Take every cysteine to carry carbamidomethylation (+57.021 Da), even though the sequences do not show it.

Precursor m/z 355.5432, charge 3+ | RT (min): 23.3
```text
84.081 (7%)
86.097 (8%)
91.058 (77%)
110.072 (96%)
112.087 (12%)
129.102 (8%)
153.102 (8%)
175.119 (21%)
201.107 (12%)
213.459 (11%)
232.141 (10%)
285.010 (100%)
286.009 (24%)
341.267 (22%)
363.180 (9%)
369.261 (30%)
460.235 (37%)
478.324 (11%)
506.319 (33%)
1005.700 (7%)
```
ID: RLVHVPMGR
Est. probability: 0.99
Mods: none | Elemental formula: C46H81N17O10S | Calculated monoisotopic mass: 1063.6073 Da | Bonds covered: 6 of 8 | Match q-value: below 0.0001 | Observed mass: 1063.608 Da | Residues whose order the peaks leave open: R1-V3
Fragment assignments: immonium L/I = 86.097; immonium H = 110.072; immonium R-17 = 112.087; y1 = 175.119; y2 = 232.141; a3 = 341.267; y3 = 363.180; b3 = 369.261; y4 = 460.235; a4 = 478.324; b4 = 506.319

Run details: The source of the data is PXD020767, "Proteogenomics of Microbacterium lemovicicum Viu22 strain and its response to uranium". Material from Microbacterium sp. LEw-1055 was analysed. The sample: strain: Viu22. The proteins underwent trypsin digestion. The instrument used was Q Exactive HF.